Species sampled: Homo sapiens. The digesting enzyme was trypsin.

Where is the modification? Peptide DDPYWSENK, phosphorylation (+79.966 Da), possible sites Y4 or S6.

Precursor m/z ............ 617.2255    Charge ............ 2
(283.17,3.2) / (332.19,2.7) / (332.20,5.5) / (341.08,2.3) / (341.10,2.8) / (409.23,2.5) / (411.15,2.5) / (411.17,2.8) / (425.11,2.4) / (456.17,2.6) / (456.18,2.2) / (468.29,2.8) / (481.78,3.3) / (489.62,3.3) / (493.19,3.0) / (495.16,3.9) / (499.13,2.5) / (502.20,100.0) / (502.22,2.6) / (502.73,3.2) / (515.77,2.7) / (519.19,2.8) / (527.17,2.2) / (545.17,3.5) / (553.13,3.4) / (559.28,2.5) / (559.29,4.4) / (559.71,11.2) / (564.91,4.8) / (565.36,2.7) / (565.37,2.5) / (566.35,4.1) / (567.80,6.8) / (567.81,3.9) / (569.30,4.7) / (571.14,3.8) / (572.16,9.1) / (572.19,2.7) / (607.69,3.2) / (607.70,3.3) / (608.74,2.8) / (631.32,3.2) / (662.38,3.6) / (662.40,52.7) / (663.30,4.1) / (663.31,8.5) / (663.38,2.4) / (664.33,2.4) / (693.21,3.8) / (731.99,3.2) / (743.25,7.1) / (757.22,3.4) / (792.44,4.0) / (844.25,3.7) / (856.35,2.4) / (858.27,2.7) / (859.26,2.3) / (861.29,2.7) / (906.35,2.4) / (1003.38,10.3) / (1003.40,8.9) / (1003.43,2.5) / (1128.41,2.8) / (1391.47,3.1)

The peptide is DDPY(ph)WSENK, with the modification on Y4. The fragment evidence, b(4) at 571.14, y(5) at 663.31 and b(5) at 757.22, agrees with Y4 but not with S6.

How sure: 99%
Explained peaks: 663.31: y(5), 906.35: y(6) +Y(ph), 1003.38: y(7) +P, 502.20: y(7)^2, 559.71: y(8)^2 +D, 571.14: b(4), 757.22: b(5) +W, 844.25: b(6) +S, 493.19: y(7)-18^2, 553.13: b(4)-18, 527.17: internal PY(ph)W